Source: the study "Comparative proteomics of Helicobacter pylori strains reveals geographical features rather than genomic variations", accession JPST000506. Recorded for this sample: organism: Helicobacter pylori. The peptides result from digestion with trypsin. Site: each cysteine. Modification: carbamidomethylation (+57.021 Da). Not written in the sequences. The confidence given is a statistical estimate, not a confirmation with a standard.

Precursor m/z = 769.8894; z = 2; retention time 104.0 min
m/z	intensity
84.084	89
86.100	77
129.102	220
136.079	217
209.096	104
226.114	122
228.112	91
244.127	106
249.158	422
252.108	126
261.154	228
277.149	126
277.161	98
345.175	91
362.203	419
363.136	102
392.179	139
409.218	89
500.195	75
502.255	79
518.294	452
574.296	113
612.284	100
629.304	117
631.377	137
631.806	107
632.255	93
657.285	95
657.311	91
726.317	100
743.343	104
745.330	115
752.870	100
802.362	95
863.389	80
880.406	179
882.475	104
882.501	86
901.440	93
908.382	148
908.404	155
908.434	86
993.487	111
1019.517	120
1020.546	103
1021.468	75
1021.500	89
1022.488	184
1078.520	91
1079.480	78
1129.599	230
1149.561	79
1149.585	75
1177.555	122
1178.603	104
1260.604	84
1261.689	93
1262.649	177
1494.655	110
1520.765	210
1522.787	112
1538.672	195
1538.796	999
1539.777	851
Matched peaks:
y(1)-H2O	129.102
y(2)-NH3	244.127
a(2)	249.158
y(2)	261.154
b(2)	277.149
y(3)-NH3	345.175
y(3)	362.203
b(3)	392.179
int. HNHI	502.255
y(5)	518.294
y(10)²⁺	574.296
a(5)	629.304
y(6)	631.377
y(11)²⁺	631.806
b(5)	657.311
a(7)	880.406
y(8)	882.475
b(7)	908.404
a(8)	993.487
b(8)	1021.500
b(9)	1078.520
y(10)-H2O	1129.599
b(10)	1177.555
b(11)-H2O	1260.604
y(11)	1262.649
Candidates:
1. YIDQHNHIGVTNK | 99%
Intensity explained: 42% | Cleavages seen: 8 of 12 | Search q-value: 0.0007 | Order not shown by the fragments: Y1-I2, Q4-H5, N6-H7, N12-K13